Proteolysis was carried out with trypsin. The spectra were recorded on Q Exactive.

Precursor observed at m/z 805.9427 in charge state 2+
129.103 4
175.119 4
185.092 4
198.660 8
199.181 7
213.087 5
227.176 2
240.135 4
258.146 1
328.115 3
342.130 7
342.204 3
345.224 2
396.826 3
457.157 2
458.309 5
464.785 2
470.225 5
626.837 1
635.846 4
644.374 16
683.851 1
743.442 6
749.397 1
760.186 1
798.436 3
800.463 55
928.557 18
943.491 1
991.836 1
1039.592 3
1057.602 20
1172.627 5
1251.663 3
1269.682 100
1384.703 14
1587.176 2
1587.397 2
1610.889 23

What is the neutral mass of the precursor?
1609.871 Da, found by subtracting 1.00728 from the m/z and multiplying the difference by 2.

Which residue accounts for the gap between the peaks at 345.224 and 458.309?
A difference of 113.085 is observed; it matches leucine or isoleucine (L/I), residue mass 113.084.

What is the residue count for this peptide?
15 amino acid residues.

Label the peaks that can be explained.
175.119,y(1)
185.092,int(DP-CO)
199.181,a(2)
213.087,int(DP)
227.176,b(2)
240.135,int(EK-H2O)
258.146,int(EK)
328.115,int(DPD)
342.130,int(PDE)
342.204,b(3)
345.224,y(3)
457.157,int(DPDE)
458.309,y(4)
464.785,y(9)++
470.225,int(PDEK)
626.837,y(12)-NH3++
644.374,y(6)
683.851,y(13)-H2O++
743.442,y(7)
749.397,y(14)++
800.463,y(8)
928.557,y(9)
1039.592,y(10)-H2O
1057.602,y(10)
1172.627,y(11)
1251.663,y(12)-H2O
1269.682,y(12)
1384.703,y(13)

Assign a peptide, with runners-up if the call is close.
ILDPDEKGVGEIAVR
Estimated probability: 99%
Runners-up: none found

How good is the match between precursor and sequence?
Against the calculated m/z of 805.9410, the error is +2.1 ppm.